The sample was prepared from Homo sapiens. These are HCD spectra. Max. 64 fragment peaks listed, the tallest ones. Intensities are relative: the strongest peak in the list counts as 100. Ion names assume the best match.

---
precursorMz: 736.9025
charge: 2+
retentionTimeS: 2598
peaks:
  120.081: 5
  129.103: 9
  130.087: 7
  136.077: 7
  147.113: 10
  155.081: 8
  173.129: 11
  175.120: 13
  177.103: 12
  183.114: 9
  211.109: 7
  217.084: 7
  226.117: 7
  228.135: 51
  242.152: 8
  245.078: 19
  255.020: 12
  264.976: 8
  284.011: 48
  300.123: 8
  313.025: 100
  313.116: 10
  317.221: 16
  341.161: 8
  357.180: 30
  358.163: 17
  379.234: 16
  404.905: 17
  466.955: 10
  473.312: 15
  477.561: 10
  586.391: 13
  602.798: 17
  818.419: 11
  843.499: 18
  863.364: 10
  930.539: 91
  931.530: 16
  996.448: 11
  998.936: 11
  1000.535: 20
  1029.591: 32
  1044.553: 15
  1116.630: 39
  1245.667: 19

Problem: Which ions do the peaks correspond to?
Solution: y1 at 147.113 | y3 at 317.221 | y5 at 473.312 | y6 at 586.391 | y8 at 843.499 | y9 at 930.539 | y10 at 1029.591 | y11 at 1116.630 | y12 at 1245.667 | b2 at 228.135 | b3 at 357.180 | y1-H2O at 129.103 | y1-NH3 at 130.087 | b2-NH3 at 211.109 | internal ES at 217.084 | internal QL at 242.152

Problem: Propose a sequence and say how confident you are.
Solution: LNESVSEQLGVGIK
Match probability: 99%

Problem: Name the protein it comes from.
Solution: Protein Mdm4 (MDM4, O15151), residues 241 to 254.